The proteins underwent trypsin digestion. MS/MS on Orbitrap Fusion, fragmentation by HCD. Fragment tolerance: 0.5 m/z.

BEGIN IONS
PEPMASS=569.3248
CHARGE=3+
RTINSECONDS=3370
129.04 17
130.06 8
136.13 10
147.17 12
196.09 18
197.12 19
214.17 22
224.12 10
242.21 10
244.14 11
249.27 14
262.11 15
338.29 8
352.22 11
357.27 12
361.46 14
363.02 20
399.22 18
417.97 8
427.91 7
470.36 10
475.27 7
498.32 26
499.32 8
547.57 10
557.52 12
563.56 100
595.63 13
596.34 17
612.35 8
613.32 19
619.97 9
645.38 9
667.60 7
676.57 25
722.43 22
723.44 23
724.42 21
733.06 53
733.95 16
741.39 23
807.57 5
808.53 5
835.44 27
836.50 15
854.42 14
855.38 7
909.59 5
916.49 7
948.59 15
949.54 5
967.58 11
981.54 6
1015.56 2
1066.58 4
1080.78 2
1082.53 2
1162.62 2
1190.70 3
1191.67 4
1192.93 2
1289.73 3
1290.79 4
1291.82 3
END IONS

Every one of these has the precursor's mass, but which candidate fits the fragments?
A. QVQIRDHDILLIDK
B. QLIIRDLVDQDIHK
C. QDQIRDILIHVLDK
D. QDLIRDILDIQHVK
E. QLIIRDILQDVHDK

Pick E, QLIIRDILQDVHDK.

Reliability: almost certain
Ion assignments:
147.17  y1
262.11  y2
399.22  y3
498.32  y4
613.32  y5
741.39  y6
854.42  y7
427.91  y7^2
967.58  y8
1082.53  y9
619.97  y10^2
676.57  y11^2
733.06  y12^2
242.21  b2
547.57  b9^2
129.04  y1-H2O
244.14  y2-H2O
667.60  y11-H2O^2
224.12  b2-H2O
338.29  b3-NH3
722.43  b6-NH3
417.97  b7-H2O^2
948.59  b8-NH3
1190.70  b10-H2O
1191.67  b10-NH3
1289.73  b11-H2O
1290.79  b11-NH3
645.38  b11-H2O^2
214.17  a2
563.56  prec-H2O^3
499.32  y4 iso1
855.38  y7 iso1
1291.82  b11-NH3 iso1